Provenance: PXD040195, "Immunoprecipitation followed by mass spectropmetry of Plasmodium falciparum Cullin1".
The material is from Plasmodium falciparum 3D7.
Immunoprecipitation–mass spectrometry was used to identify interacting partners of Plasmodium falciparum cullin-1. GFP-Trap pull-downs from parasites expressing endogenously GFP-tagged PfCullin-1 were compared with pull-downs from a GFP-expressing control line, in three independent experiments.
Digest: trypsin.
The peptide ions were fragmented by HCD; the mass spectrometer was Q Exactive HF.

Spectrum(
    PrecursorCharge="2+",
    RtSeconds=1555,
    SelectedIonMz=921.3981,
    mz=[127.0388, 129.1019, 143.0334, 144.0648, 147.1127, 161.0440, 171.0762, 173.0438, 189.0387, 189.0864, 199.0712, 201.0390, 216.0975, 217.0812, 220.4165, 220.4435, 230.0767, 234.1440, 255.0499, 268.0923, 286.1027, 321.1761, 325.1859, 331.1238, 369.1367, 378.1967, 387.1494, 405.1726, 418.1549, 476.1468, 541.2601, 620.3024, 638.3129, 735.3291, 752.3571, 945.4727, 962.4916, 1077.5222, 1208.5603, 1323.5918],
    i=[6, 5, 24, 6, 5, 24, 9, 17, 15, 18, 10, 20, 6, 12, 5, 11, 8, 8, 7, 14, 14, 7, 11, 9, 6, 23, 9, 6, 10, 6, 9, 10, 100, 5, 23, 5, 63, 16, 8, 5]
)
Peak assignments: 129.1019 -> y1-18 | 147.1127 -> y1 | 189.0864 -> a2 | 199.0712 -> b2-18 | 216.0975 -> internal-TN | 217.0812 -> b2 | 230.0767 -> internal-ND | 234.1440 -> y2 | 286.1027 -> b3-18 | 321.1761 -> y3 | 325.1859 -> internal-PLN | 331.1238 -> internal-TND | 378.1967 -> y4 | 387.1494 -> b4-18 | 405.1726 -> internal-PYGS | 418.1549 -> internal-STND | 476.1468 -> internal-NDMD | 541.2601 -> y5 | 620.3024 -> y6-18 | 638.3129 -> y6 | 735.3291 -> y7-17 | 752.3571 -> y7 | 945.4727 -> y9-17 | 962.4916 -> y9 | 1077.5222 -> y10 | 1208.5603 -> y11 | 1323.5918 -> y12
First choice: DTSTNDMDPLNPYGSSK
Estimated confidence: 0.99
Mods: none
Calculated monoisotopic mass: 1840.7785 Da
Error: +1.7 ppm
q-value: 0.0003
Source protein: Early transcribed membrane protein 10.2 (PF3D7_1033200, Q8IJ76)
Location: 235-251
Precursor neutral mass: 1840.782 Da